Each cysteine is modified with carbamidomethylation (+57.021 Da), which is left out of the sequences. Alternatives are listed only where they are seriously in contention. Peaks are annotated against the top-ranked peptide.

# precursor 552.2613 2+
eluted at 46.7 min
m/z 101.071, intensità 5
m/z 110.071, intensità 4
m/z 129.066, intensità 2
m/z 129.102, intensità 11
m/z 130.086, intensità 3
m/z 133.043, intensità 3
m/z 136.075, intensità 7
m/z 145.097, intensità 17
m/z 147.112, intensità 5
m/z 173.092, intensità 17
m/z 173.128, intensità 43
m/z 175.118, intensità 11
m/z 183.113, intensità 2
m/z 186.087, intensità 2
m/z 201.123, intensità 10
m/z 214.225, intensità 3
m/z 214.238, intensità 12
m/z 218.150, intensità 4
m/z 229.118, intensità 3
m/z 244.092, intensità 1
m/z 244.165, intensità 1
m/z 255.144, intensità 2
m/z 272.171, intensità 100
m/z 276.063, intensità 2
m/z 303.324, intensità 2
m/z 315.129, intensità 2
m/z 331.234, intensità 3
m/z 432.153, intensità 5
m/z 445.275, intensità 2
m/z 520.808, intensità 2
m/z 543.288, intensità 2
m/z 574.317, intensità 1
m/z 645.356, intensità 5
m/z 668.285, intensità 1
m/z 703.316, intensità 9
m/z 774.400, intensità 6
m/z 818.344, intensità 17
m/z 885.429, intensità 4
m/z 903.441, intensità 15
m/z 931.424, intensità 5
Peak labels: {"y1 +R": 175.118, "y2 +P": 272.171, "y5 +GVD": 543.288, "y6 +C": 703.316, "y7 +D": 818.344, "y8 +I": 931.424, "b2 +TA": 173.092, "y2-NH3": 255.144, "a2": 145.097, "internal-ID-CO": 201.123, "internal-ID": 229.118, "internal-DC": 276.063, "internal-DCGV": 432.153, "imm. C(cam)": 133.043}
Peptide matches:
- TAIDCGVDPR - high
Mods: only the fixed ones
Calculated monoisotopic mass: 1102.5077 Da
Error: +0.3 ppm
Explained intensity: 58%
Backbone bonds with an ion: 6 of 9

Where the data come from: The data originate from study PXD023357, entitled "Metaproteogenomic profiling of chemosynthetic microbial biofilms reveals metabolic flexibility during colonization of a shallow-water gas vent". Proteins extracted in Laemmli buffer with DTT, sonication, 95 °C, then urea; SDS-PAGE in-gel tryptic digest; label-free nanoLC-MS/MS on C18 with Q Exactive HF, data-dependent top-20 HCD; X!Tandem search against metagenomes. Sample conditions: organism: microbial mat metagenome (Epsilon- and Gammaproteobacteria); material: filamentous microbial biofilm; setting: shallow-water marine gas vent, about 3 m depth; extract: total protein, Laemmli buffer and urea, in-gel trypsin digest; method: label-free nanoLC-MS/MS, C18, Q Exactive HF, data-dependent acquisition. Digested with trypsin.